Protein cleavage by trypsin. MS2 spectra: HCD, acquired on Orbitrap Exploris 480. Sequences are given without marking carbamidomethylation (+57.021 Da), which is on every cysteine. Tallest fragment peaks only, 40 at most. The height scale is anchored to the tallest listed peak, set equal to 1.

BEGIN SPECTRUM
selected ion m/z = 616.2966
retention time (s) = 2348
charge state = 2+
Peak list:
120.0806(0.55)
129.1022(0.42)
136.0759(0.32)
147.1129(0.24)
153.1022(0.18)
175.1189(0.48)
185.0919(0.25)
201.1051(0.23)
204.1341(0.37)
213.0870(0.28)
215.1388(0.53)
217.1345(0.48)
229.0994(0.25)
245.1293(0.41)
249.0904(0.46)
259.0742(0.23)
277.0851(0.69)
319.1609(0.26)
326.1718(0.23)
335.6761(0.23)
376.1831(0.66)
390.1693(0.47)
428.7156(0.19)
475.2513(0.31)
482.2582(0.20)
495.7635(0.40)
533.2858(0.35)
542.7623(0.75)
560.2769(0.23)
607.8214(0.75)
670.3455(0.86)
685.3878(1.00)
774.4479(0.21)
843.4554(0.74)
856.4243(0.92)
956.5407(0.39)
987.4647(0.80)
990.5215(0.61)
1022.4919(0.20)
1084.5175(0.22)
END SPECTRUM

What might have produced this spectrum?
FPMWHQMVR
Probability: 0.99

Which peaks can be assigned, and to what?
120.08 (F immonium) | 175.12 (y1) | 217.13 (a2) | 245.13 (b2) | 335.68 (y5^2+) | 428.72 (y6^2+) | 533.29 (y4) | 542.76 (y8^2+) | 670.35 (y5) | 856.42 (y6) | 987.46 (y7) | 1084.52 (y8)

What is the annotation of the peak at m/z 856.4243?
The peak at m/z 856.4243 comes from y6, that is, the last 6 residues (WHQMVR), charge 1+.

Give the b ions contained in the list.
b2.

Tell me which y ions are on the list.
y1, y4, y5, y6, y7 and y8.